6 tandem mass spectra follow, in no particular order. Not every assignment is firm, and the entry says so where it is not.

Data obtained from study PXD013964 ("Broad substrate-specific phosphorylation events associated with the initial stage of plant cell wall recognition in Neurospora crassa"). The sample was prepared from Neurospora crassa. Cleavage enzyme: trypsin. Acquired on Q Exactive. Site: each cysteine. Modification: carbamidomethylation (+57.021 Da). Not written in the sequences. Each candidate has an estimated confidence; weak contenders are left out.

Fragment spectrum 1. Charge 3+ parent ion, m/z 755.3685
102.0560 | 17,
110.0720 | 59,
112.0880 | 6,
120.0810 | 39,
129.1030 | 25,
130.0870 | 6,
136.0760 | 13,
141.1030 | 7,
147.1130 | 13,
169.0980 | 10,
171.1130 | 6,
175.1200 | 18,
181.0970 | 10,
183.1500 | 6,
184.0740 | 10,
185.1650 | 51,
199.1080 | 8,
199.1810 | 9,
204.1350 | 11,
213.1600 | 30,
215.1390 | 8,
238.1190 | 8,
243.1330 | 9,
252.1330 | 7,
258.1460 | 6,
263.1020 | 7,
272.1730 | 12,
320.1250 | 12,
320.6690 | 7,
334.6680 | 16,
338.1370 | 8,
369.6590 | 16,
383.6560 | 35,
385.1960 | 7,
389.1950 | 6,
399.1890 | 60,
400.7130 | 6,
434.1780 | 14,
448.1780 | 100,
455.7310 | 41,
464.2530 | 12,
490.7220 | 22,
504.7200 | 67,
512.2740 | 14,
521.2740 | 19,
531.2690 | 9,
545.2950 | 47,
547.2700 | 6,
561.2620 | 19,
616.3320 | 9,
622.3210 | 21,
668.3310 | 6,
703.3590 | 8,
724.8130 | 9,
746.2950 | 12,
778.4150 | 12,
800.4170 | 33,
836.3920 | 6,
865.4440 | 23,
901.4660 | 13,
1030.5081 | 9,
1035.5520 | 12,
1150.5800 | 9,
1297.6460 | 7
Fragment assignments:
- 147.1130: y1 +K
- 545.2950: y5
- 616.3320: y6 +A
- 703.3590: y7 +S
- 800.4170: y8 +P
- 400.7130: y8++
- 901.4660: y9 +T
- 1030.5081: y10 +E
- 383.6560: b6++
- 448.1780: b7++ +E
- 504.7200: b8++ +L
- 561.2620: b9++ +L
- 129.1030: y1-H2O
- 130.0870: y1-NH3
- 258.1460: y2-H2O
- 389.1950: b3-H3PO4
- 531.2690: b5-H3PO4
- 668.3310: b6-H3PO4
- 334.6680: b6-H3PO4++
- 399.1890: b7-H3PO4++
- 455.7310: b8-H3PO4++
- 512.2740: b9-H3PO4++
- 141.1030: int AP-CO
- 169.0980: int AP
- 171.1130: int TP-CO
- 181.0970: int TP-H2O
- 199.1080: int TP
- 215.1390: int EL-CO
- 243.1330: int EL
- 102.0560: immonium E
- 110.0720: immonium H
- 112.0880: immonium R-NH3
- 136.0760: immonium Y
Hits:
#1 RYS[Phospho]AAHELLIETPSAPTAEK	99%
Precursor error: -2.2 ppm; Explained intensity: 62%; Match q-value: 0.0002

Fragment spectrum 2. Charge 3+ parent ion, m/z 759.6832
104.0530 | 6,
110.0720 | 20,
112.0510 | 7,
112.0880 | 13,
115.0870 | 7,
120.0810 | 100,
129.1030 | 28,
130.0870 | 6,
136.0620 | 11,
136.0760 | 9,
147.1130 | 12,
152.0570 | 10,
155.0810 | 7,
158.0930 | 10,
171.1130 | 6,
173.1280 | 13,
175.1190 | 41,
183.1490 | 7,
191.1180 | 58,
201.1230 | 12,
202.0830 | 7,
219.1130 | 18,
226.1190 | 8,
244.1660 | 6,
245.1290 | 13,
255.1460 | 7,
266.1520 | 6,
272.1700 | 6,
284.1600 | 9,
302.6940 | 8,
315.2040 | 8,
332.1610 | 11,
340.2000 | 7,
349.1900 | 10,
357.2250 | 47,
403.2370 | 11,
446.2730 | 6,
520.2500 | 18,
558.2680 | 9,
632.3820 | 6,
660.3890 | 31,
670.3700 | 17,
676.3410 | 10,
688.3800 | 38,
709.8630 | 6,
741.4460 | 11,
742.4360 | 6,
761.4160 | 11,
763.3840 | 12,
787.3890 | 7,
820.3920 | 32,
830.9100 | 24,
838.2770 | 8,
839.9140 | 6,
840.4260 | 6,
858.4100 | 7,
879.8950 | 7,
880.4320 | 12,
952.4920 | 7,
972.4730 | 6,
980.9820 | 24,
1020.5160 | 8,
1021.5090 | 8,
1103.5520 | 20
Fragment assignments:
- 175.1190: y1 +R
- 446.2730: y4 +ASL
- 1103.5520: y10
- 879.8950: y16++
- 219.1130: b2 +AF
- 158.0930: y1-NH3
- 357.2250: y3-H2O
- 787.3890: y15-H3PO4++
- 830.9100: y16-H3PO4++
- 980.9820: y20-H3PO4++
- 191.1180: a2
- 171.1130: int VA
- 173.1280: int SL-CO
- 201.1230: int SL
- 202.0830: int GGS
- 104.0530: immonium M
- 112.0880: immonium R-NH3
- 120.0810: immonium F
Hits:
#1 AFGGSVSSGSRT[Phospho]PENMSVASLR	45%
#2 AFGGSVSS[Phospho]GSRTPENMSVASLR	25%
#3 AFGGSVSSGS[Phospho]RTPENMSVASLR	15%

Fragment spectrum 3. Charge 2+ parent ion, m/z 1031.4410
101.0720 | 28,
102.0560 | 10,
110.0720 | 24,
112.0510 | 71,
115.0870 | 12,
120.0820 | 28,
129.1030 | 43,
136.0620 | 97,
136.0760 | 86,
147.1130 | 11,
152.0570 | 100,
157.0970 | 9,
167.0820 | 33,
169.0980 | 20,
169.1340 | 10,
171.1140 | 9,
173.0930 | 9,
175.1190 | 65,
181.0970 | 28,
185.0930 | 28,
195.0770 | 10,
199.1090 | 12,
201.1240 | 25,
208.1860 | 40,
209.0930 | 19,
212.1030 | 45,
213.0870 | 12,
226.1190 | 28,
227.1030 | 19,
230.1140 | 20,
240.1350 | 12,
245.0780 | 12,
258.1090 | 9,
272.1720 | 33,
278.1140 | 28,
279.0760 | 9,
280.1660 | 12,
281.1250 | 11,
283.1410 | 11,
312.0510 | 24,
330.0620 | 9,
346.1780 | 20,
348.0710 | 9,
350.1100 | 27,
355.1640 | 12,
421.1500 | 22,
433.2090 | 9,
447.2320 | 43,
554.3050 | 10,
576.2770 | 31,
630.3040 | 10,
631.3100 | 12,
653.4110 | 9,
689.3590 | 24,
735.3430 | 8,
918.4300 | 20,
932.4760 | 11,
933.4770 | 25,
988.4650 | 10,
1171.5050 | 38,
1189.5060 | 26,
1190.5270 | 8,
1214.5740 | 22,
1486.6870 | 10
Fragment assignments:
- 175.1190: y1 +R
- 447.2320: y4 +GNT
- 576.2770: y5 +E
- 689.3590: y6 +I
- 918.4300: y8 +ND
- 201.1240: b2 +LS
- 1189.5060: y11-H3PO4
- 1486.6870: y14-H3PO4
- 346.1780: b3-H2O
- 102.0560: immonium E
- 136.0760: immonium Y
Hits:
#1 LSYNPSLS[Phospho]SDNDIEGNTR	60%
#2 LSYNPSLSS[Phospho]DNDIEGNTR	30%

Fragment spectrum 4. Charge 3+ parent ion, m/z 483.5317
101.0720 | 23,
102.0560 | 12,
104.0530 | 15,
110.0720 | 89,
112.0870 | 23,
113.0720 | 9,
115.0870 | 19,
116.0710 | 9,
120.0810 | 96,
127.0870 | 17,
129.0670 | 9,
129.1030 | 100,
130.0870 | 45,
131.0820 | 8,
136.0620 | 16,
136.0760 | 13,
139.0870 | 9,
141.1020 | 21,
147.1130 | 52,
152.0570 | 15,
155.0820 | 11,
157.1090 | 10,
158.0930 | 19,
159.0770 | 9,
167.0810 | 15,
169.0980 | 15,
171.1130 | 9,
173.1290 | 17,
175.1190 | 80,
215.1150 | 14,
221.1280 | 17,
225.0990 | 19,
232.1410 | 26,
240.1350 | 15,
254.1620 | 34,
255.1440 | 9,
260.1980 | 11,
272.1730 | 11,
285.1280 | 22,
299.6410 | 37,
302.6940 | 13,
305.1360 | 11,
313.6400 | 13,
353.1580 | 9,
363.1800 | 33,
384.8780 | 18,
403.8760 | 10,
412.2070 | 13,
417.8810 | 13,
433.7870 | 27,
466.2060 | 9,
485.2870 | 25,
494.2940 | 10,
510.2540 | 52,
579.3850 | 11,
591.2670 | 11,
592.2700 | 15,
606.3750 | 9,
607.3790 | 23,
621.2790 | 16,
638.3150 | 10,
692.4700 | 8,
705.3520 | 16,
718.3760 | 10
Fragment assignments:
- 175.1190: y1 +R
- 232.1410: y2 +G
- 363.1800: y3 +M
- 510.2540: y4 +F
- 638.3150: y5 +Q
- 225.0990: b2 +HS
- 353.1580: b3 +Q
- 157.1090: y1-H2O
- 158.0930: y1-NH3
- 215.1150: y2-NH3
- 621.2790: y5-NH3
- 285.1280: b5-H3PO4++
- 313.6400: b6-H3PO4++
- 101.0720: immonium Q
- 104.0530: immonium M
- 110.0720: immonium H
- 112.0870: immonium R-NH3
- 120.0810: immonium F
Hits:
#1 HSQFS[Phospho]GSQFMGR	95%
Precursor error: +2.0 ppm; Explained intensity: 41%; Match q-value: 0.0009

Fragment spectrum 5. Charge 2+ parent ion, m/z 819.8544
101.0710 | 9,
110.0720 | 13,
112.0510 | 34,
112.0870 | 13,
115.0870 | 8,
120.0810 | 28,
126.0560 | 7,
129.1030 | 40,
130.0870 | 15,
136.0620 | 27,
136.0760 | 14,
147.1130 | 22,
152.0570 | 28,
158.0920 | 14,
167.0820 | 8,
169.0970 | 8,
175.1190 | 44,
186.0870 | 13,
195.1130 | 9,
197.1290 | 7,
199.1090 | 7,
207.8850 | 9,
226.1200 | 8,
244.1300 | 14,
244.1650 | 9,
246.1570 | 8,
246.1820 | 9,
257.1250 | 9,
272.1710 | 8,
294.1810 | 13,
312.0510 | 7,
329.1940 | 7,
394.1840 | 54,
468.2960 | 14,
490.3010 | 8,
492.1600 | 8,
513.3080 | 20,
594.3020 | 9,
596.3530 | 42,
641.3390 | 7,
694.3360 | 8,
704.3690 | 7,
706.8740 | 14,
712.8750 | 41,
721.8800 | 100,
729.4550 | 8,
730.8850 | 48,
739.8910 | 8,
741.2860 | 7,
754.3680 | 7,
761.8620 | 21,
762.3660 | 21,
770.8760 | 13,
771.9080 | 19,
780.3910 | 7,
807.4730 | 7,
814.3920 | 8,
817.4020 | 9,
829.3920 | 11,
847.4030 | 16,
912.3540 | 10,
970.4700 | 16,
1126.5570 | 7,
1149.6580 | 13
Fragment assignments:
- 175.1190: y1 +R
- 594.3020: y5
- 244.1300: b3 +SGV
- 513.3080: b5 +LR
- 694.3360: b6 +T[Phospho]
- 158.0920: y1-NH3
- 847.4030: y8-H3PO4
- 226.1200: b3-H2O
- 596.3530: b6-H3PO4
- 770.8760: p-H3PO4++
- 112.0870: immonium R-NH3
- 120.0810: immonium F
Hits:
#1 SGVLRT[Phospho]PSS[Phospho]ASNFR	45%
#2 SGVLRT[Phospho]PS[Phospho]SASNFR	40%

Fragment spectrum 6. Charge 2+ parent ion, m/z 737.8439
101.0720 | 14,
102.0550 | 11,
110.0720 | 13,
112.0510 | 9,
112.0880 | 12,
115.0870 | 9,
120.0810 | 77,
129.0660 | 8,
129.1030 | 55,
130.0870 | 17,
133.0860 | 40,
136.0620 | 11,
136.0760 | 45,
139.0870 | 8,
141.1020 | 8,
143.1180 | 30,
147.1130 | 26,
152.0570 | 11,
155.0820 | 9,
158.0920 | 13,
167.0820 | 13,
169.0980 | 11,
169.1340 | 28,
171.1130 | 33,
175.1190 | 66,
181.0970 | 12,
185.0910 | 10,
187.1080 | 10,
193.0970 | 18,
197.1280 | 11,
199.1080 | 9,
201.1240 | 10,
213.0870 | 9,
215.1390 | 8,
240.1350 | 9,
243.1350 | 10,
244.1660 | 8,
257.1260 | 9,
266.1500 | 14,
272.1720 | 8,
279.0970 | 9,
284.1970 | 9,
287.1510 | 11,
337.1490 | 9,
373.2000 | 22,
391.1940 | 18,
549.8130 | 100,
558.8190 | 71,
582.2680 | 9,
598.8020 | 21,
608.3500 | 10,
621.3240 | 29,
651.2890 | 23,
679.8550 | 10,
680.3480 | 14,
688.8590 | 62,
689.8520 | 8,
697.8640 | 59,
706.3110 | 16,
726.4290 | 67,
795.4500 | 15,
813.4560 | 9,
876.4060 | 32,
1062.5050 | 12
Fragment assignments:
- 175.1190: y1 +R
- 726.4290: y7
- 598.8020: y10++ +FRS[Phospho]
- 279.0970: b2 +YD
- 582.2680: b4 +FR
- 158.0920: y1-NH3
- 795.4500: y8-H3PO4
- 549.8130: y10-H3PO4++
- 651.2890: b5-H3PO4
- 876.4060: b8-H3PO4
- 688.8590: p-H3PO4++
- 112.0880: immonium R-NH3
- 120.0810: immonium F
- 136.0760: immonium Y
Hits:
#1 YDFRS[Phospho]PGAVNLR	90%
Precursor error: -2.3 ppm; Explained intensity: 40%; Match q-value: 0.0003